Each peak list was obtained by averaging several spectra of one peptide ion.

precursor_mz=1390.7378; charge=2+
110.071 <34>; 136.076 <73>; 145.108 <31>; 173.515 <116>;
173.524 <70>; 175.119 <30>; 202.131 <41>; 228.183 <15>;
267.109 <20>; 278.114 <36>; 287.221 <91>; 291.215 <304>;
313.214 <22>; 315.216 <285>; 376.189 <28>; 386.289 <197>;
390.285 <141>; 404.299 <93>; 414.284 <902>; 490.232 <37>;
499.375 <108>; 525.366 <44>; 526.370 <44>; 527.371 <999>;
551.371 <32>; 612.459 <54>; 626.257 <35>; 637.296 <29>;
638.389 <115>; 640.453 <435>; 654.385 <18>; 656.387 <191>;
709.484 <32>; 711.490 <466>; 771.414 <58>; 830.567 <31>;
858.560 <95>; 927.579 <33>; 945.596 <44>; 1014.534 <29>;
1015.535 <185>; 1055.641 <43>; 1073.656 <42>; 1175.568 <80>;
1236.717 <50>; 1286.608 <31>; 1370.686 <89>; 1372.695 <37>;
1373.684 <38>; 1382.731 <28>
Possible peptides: {"(itraq4)-GLVLIAFSQYLQQC(cam)PFDEHVK(itraq4)": "99%"}
Elemental formula: C123[13C]6H198N30[15N]2O34S; Share of listed intensity explained: 84%; Stretches of unproven order: L11-Q13, P15-F16, E18-H19
Assignments:
110.071,imm. H
136.076,imm. Y
145.108,whole tag
202.131,b1
267.109,internal-EH
287.221,a2
291.215,y1
315.216,b2
386.289,a3
390.285,y2
414.284,b3
499.375,a4
527.371,b4
612.459,a5
626.257,internal-PFDEH
640.453,b5
656.387,y4
711.490,b6
771.414,y5
830.567,a7
858.560,b7
927.579,b8-H2O
945.596,b8
1015.535,y7
1055.641,b9-H2O
1073.656,b9
1175.568,y8
1236.717,b10
1286.608,y9-NH3

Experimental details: The sample was taken from Plasmodium falciparum. Fragmentation by HCD.